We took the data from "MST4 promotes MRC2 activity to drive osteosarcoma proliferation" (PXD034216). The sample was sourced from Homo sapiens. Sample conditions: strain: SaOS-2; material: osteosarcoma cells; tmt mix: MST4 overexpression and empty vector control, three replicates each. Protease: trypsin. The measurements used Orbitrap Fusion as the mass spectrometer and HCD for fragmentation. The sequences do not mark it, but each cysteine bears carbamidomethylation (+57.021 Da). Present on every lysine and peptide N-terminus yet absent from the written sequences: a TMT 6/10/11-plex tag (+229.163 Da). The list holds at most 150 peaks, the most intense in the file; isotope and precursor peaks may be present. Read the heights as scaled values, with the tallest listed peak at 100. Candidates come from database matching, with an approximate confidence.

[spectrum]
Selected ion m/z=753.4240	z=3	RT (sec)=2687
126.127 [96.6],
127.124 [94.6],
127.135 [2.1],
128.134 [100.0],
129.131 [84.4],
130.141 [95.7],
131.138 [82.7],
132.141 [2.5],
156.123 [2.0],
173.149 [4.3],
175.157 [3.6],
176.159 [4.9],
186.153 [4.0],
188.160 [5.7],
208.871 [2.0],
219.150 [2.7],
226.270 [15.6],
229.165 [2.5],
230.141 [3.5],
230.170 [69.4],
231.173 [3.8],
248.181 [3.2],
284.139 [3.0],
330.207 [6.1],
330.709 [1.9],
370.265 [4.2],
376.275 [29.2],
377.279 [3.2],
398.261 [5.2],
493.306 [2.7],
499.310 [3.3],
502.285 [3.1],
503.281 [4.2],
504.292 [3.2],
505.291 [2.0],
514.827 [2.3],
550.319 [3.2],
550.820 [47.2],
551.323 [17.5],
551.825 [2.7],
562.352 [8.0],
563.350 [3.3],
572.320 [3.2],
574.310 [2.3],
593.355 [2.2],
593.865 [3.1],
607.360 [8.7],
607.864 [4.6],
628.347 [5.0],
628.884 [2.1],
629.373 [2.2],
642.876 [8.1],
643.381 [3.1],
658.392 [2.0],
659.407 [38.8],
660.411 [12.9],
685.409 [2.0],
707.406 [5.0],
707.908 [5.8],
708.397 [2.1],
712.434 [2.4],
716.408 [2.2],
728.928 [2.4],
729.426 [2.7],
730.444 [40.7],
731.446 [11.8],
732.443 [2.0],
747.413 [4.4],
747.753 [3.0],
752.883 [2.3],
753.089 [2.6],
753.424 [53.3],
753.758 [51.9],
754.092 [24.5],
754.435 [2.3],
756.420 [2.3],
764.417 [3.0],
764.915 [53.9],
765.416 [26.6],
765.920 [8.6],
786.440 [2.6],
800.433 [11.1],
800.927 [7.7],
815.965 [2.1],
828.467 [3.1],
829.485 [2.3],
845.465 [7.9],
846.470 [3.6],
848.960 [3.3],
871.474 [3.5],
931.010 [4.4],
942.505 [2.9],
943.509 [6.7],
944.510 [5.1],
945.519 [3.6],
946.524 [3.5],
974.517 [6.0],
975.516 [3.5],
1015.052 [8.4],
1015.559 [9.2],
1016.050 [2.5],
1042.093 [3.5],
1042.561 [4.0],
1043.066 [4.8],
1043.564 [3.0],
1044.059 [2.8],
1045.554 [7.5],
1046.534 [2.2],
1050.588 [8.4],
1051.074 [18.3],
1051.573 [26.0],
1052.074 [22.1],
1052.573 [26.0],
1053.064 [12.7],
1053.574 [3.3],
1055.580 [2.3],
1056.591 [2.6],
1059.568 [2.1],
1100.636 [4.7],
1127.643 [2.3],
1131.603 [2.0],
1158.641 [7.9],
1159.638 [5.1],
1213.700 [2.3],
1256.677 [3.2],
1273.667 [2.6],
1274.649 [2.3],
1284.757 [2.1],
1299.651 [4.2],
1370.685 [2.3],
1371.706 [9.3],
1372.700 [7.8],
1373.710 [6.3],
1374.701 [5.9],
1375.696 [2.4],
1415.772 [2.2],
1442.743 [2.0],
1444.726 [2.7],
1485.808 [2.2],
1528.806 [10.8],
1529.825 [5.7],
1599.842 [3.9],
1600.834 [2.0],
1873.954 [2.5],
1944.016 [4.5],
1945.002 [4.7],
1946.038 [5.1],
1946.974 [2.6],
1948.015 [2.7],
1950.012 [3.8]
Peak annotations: y1 +K 376.275; y2 +W 562.352; y3 +P 659.407; y3++ 330.207; y4 +A 730.444; y5 +D 845.465; y6 +E 974.517; y7 +A 1045.554; y8 +L 1158.641; y9 +D 1273.667; y10++ +K 815.965; y12++ +TE 931.010; b2 +PA 398.261; b3 +T 499.310; b4 +E 628.347; b5++ +K 493.306; b6 +D 1100.636; b6++ 550.820; b7 +L 1213.700; b7++ 607.360; b8 +A 1284.757; b8++ 642.876; b9++ +E 707.406; b10 +D 1528.806; b10++ 764.915; b11 +A 1599.842; b11++ 800.433; b12++ +P 848.960; y4-H2O 712.434; y11-H2O++ 871.474; a2 370.265; precursor-H2O+++ 747.413; precursor+++ 753.424; internal PW 284.139; tag ion 230.170; reporter ion 126.127; reporter ion 127.124; reporter ion 127.135; reporter ion 128.134; reporter ion 129.131; reporter ion 130.141; reporter ion 131.138; reporter ion iso1 132.141; tag ion iso1 231.173; y3++ iso1 330.709; y1 iso1 377.279; b6++ iso1 551.323; b6++ iso2 551.825; y2 iso1 563.350; b7++ iso1 607.864; b8++ iso1 643.381; y3 iso1 660.411; b9++ iso1 707.908; y4 iso1 731.446; y4 iso2 732.443; precursor-H2O+++ iso1 747.753; precursor+++ iso1 753.758; precursor+++ iso2 754.092; b10++ iso1 765.416; b10++ iso2 765.920; y5 iso1 846.470; y6 iso1 975.516; y8 iso1 1159.638; b11 iso1 1600.834
Proposed sequence: PATEKDLAEDAPWK (99%)
Modified residues: only the fixed ones; Theoretical neutral mass: 2257.2563 Da; Bonds covered: 12 of 13; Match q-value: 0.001; From protein: Filamin-A (FLNA, P21333); Protein positions: 29-42; Cleavage: one end was not made by the enzyme; Residues whose order the peaks leave open: P1-A2